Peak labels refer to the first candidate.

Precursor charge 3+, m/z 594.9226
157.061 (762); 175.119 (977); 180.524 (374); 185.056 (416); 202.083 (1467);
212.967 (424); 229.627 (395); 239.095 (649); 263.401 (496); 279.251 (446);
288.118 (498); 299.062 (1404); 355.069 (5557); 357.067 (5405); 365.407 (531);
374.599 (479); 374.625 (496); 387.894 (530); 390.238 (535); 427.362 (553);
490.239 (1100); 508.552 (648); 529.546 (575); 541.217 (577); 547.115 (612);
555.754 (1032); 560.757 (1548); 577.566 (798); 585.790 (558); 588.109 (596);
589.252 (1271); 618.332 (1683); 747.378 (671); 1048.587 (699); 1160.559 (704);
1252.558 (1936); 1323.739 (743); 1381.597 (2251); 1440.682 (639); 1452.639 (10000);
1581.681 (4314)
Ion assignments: 1452.639 (y12); 1581.681 (y13); 1381.597 (y11); 1252.558 (y10); 618.332 (y5); 560.757 (y9-NH3++); 202.083 (b2); 589.252 (precursor-NH3+++); 490.239 (y4); 175.119 (y1); 747.378 (y6); 288.118 (internal SEA); 185.056 (b2-NH3)
ID: NSEAEDQDFEKNNSR, firm, 99%
Mods: none | Observed mass: 1781.746 Da | Order taken from the database: N1-S2, D6-F9, N12-S14

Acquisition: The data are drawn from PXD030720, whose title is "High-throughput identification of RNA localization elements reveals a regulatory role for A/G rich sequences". The sample comes from Mus musculus. Proteins were subjected to digestion with trypsin. MS instrument: Q Exactive HF. The peak lists were processed by MaxQuant, which moves fragments of known charge to their 1+ m/z.